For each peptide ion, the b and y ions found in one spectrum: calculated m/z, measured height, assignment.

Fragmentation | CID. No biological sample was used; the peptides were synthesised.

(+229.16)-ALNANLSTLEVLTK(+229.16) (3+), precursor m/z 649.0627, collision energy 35
376.276|100 <y1+>;
477.323|65 <y2+>;
590.407|41 <y3+>;
616.887|10 <y9++>;
689.476|10 <y4+>;
826.498|10 <b6+>;
560.345|8 <y8++>;
599.371|8 <b4+>;
818.518|6 <y5+>;
1014.578|6 <b8+>;
516.829|4 <y7++>;
528.334|4 <b3+>;
713.414|4 <b5+>;
766.448|4 <y12++>;
913.530|4 <b7+>;
414.291|2 <b2+>;
709.427|2 <y11++>;
931.603|2 <y6+>

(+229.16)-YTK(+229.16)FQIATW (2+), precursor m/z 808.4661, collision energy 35
706.421|100 <b8++>;
655.897|99 <b7++>;
563.837|66 <b5++>;
620.379|66 <b6++>;
499.807|7 <b4++>;
1126.666|7 <b5+>;
1223.699|6 <y8+>;
1239.750|6 <b6+>;
1310.787|6 <b7+>;
998.608|4 <b4+>;
393.234|3 <b1+>;
851.539|3 <b3+>;
1122.651|3 <y7+>;
306.145|2 <y2+>;
494.281|2 <b2+>;
1411.835|1 <b8+>

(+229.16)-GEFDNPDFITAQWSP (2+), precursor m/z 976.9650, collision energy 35
1264.605|100 <b9+>;
1436.690|46 <b11+>;
792.373|32 <b5+>;
1151.521|29 <b8+>;
1564.748|29 <b12+>;
949.478|14 <y8+>;
1365.652|14 <b10+>;
517.241|11 <y4+>;
689.325|11 <y6+>;
1161.557|11 <y10+>;
678.330|7 <b4+>;
802.409|7 <y7+>;
1004.452|7 <b7+>;
389.182|4 <y3+>;
416.234|4 <b2+>;
1750.827|4 <b13+>

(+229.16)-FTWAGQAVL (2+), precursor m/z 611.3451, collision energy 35
991.520|100 <b7+>;
920.483|42 <b6+>;
558.325|25 <y6+>;
664.366|25 <b3+>;
735.403|25 <b4+>;
231.170|17 <y2+>;
487.287|17 <y5+>;
302.207|8 <y3+>